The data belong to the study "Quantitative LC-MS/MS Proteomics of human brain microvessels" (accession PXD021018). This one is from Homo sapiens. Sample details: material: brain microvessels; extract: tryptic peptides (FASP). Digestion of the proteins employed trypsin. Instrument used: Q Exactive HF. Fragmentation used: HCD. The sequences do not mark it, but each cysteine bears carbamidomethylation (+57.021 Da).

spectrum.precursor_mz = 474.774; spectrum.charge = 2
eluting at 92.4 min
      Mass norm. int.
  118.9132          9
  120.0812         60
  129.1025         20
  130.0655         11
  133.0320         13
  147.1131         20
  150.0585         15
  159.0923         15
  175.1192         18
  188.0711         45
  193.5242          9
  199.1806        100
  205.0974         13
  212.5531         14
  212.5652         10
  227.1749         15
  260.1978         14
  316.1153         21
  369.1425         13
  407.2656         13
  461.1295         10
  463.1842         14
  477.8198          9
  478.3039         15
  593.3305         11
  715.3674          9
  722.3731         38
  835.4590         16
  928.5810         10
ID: LLEDAFLK (prob. 0.99)
Mods: none; Calculated monoisotopic mass: 947.5328 Da; Bonds covered: 7 of 7; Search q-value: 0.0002; Protein match: Collagen alpha-1(VI) chain (COL6A1, P12109); Residues: 796-803; Precursor neutral mass: 947.533 Da
Ion assignments:
* 199.1806 = a2+
* 120.0812 = Imm-F
* 722.3731 = y6+
* 316.1153 = EDA internal
* 147.1131 = y1+
* 129.1025 = y1-H2O+
* 835.4590 = y7+
* 478.3039 = y4+
* 227.1749 = b2+
* 463.1842 = EDAF internal
* 260.1978 = y2+
* 407.2656 = y3+
* 593.3305 = y5+